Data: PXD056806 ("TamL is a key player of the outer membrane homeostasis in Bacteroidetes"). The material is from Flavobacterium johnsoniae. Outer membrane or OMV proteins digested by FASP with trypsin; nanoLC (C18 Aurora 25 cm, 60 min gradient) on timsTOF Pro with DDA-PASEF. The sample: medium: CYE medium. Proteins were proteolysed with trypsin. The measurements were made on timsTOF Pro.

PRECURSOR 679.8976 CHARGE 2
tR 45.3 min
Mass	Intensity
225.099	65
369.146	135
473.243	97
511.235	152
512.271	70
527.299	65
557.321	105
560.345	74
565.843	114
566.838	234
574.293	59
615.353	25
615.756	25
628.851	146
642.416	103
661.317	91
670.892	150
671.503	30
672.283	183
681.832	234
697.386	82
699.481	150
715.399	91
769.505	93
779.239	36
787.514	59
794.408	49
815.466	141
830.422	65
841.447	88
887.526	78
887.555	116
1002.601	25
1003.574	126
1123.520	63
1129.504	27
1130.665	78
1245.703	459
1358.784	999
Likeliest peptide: IDKDTSGLLVVAK
How sure: 0.99
Chemical formula: C60H107N15O20
Monoisotopic mass: 1357.7817 Da
Mass error: -0.8 ppm
Backbone bonds with an ion: 5 of 12
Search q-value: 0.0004
Observed mass: 1357.781 Da
Residues the ladder does not order: K3-D4, T5-S6, G7-L8, L9-K13
Peaks accounted for: 557.321 = y11-NH3^2 | 565.843 = y11^2 | 670.892 = prec-H2O^2 | 699.481 = y7 | 830.422 = b8 | 887.555 = y9 | 1130.665 = y11 | 1245.703 = y12 | 1358.784 = prec